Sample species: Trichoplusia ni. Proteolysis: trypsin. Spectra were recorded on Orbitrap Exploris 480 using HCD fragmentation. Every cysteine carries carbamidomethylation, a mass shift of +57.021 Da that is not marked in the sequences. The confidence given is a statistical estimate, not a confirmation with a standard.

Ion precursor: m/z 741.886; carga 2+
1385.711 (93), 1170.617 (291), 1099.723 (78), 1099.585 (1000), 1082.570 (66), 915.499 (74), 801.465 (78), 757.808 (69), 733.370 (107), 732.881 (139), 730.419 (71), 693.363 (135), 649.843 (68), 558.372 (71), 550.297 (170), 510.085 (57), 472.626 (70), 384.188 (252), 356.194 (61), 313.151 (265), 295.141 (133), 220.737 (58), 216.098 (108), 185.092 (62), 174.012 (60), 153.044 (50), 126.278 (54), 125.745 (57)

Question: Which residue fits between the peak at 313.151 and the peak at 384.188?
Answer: A residue mass of 71.037, that of alanine (A), matches the observed gap of 71.037.

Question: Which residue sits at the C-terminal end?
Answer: Lysine (K)

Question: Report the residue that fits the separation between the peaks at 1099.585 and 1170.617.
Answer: It works out to 71.032, which fits alanine (A) (residue mass 71.037).

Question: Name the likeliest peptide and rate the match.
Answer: {"PSQAPSNAGDRAALK": 0.99}

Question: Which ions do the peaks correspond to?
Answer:
- 558.37: y5
- 730.42: y7
- 801.47: y8
- 915.50: y9
- 1099.59: y11
- 550.30: y11++
- 1170.62: y12
- 649.84: y13++
- 1385.71: y14
- 693.36: y14++
- 185.09: b2
- 313.15: b3
- 384.19: b4
- 1082.57: y11-NH3
- 295.14: b3-H2O
- 356.19: a4
- 732.88: precursor-H2O++
- 733.37: precursor-NH3++
- 216.10: int. SQ